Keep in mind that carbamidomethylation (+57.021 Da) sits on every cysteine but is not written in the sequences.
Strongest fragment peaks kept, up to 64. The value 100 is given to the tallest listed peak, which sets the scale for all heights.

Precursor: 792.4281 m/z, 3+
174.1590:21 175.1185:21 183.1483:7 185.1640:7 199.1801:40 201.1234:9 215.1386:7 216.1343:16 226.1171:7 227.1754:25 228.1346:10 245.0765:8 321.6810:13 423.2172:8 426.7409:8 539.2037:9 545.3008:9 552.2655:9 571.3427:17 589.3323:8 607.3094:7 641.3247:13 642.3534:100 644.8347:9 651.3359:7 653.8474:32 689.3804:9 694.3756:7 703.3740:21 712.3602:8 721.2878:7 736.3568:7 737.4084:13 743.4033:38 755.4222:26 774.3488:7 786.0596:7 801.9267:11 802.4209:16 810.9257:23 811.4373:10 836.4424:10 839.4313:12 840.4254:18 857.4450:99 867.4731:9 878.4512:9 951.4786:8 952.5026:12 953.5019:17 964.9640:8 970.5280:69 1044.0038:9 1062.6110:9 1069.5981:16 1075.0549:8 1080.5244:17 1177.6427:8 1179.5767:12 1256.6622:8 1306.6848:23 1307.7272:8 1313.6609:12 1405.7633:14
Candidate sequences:
1. LLSKEPSPPIDEVINTPGVVDR [high]
Modifications: none; Calculated mass: 2374.2744 Da; Bonds covered: 13 of 21; Measured neutral mass: 2374.262 Da
Explained peaks:
y1 175.12
y5 545.30
y6 642.35
y6 2+ 321.68
y7 743.40
y8 857.45
y9 970.53
y10 1069.60
y12 1313.66
y15 2+ 810.93
y20 2+ 1075.05
b2 227.18
b5 571.34
b7 755.42
b8 2+ 426.74
b10 1062.61
b11 1177.64
b11 2+ 589.33
b12 1306.68
b12 2+ 653.85
b13 1405.76
b13 2+ 703.37
b16 2+ 867.47
y8-H2O 839.43
y8-NH3 840.43
y9-NH3 953.50
y15-H2O 2+ 801.93
y15-NH3 2+ 802.42
b7-H2O 737.41
b12-H2O 2+ 644.83
b13-H2O 2+ 694.38
a2 199.18
internal LS 201.12
internal SK 216.13
internal IN 228.13
internal DE 245.08
internal PPIDE 552.27
internal PSPPID 607.31
internal PPIDEV 651.34

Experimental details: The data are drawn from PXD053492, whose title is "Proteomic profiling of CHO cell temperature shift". Origin (species): Cricetulus griseus. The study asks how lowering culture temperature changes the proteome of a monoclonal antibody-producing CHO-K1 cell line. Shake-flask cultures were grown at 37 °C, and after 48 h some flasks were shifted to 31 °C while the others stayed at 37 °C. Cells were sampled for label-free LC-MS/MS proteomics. Peptides were produced with trypsin as the protease. Setup: Orbitrap Eclipse, HCD.